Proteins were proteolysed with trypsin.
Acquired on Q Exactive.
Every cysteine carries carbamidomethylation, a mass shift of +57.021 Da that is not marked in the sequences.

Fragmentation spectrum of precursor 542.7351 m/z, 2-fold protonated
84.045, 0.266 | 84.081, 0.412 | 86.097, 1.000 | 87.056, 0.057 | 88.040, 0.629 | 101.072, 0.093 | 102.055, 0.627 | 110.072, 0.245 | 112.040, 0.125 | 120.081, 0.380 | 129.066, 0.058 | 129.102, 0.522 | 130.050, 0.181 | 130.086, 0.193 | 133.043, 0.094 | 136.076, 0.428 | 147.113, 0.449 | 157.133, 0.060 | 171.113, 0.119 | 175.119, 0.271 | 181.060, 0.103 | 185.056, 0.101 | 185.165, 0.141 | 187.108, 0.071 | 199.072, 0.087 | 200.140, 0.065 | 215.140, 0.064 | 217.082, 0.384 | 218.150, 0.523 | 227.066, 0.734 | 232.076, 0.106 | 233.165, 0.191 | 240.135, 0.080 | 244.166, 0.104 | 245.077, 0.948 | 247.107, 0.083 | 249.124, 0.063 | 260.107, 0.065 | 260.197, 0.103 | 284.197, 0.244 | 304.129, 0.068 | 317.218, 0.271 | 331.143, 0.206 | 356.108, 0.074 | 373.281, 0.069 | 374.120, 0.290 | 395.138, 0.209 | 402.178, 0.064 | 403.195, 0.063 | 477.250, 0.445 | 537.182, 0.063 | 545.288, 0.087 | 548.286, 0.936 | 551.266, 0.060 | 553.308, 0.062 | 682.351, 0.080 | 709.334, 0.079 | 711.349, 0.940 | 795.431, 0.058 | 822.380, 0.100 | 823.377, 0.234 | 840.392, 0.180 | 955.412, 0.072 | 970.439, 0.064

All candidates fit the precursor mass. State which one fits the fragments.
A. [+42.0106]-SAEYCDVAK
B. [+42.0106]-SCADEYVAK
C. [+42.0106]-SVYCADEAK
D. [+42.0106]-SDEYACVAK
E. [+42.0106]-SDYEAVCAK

Best fit: D

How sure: 99%
Fragment annotation: 245.077 = b2+, 711.349 = y6+, 548.286 = y5+, 227.066 = b2-H2O+, 88.040 = Imm-D, 102.055 = a1+, 218.150 = y2+, 129.102 = y1-H2O+, 147.113 = y1+, 477.250 = y4+, 136.076 = Imm-Y, 84.081 = Imm-K-NH3, 217.082 = a2+, 374.120 = b3+, 317.218 = y3+, 84.045 = Imm-E-H2O, 395.138 = internal YAC, 331.143 = internal ACV, 130.086 = y1-NH3+, 130.050 = b1+, 840.392 = y7+, 171.113 = internal VA, 232.076 = internal AC, 822.380 = y7-H2O+, 133.043 = Imm-C(cam), 356.108 = b3-H2O+, 955.412 = y8+, 260.107 = internal CV, 200.140 = y2-H2O+, 402.178 = internal ACVA, 537.182 = b4+